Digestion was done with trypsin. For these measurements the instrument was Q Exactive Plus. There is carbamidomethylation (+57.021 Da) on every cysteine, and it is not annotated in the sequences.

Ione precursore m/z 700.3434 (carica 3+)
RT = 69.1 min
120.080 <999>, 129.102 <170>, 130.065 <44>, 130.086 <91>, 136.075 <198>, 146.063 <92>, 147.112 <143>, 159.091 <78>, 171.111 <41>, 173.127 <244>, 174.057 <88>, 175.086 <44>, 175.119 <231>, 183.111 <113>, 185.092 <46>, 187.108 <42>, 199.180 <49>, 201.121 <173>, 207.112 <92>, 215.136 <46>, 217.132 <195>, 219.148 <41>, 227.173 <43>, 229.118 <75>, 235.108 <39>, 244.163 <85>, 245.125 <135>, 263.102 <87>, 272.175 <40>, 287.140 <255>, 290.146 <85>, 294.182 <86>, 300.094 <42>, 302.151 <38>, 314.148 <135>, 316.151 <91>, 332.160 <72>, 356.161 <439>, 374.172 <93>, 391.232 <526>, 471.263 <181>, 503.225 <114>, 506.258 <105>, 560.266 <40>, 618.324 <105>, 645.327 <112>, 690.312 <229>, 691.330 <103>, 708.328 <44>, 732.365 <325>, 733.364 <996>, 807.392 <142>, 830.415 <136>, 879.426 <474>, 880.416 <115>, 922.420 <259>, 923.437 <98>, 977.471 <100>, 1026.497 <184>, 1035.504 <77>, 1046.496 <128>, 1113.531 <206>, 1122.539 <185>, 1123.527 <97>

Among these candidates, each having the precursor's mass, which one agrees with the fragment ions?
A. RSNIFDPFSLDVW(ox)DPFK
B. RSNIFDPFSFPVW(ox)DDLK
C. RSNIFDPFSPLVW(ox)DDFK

Candidate A.

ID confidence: probable, 90%
What each peak is: {"120.080": "imm(F)", "129.102": "y1-H2O", "130.086": "y1-NH3", "147.112": "y1", "159.091": "imm(W)", "173.127": "SL-CO internal", "183.111": "SL-H2O internal", "201.121": "SL internal", "207.112": "FS-CO internal", "217.132": "PF-CO internal", "229.118": "LD internal", "235.108": "FS internal", "245.125": "PF internal", "263.102": "FD internal", "294.182": "y2", "314.148": "PFS-H2O internal", "332.160": "PFS internal", "391.232": "y3", "471.263": "b4", "506.258": "y4", "560.266": "PFSLD internal", "618.324": "b5", "690.312": "y5-H2O", "708.328": "y5", "733.364": "b6", "807.392": "y6", "830.415": "b7", "922.420": "y7", "977.471": "b8", "1035.504": "y8", "1046.496": "b9-H2O", "1122.539": "y9"}